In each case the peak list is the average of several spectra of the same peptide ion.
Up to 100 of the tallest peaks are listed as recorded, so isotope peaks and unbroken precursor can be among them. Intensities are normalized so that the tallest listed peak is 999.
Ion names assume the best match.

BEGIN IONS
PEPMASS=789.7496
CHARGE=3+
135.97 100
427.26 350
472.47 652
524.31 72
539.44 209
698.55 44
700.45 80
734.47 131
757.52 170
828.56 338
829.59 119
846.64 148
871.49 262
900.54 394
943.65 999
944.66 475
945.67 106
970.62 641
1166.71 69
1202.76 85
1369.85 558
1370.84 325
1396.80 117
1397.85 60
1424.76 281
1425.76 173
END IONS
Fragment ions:
y5: 539.44
y8 +PLP: 846.64
y9 +P: 943.65
y9++: 472.47
y13: 1369.85
b5: 700.45
b6 +G: 757.52
b7 +A: 828.56
b11: 1166.71
b13 +EE: 1424.76
a8: 871.49
a9: 970.62
a13: 1396.80
y9 13C: 944.66
y13 13C: 1370.84
b13 13C: 1425.76
Assignment: RWVEEGAAVPAEEPPLPPPPTK
Confidence: 90%
Share of listed intensity explained: 79% | Backbone bonds with an ion: 8 of 21 | Residues the ladder does not order: R1-E5, A8-V9, P10-A11, P15-P17, P18-K22

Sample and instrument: Organism of origin: Zea mays. The data were collected using HCD fragmentation. The fragment scans are low resolution (about ±0.5 m/z).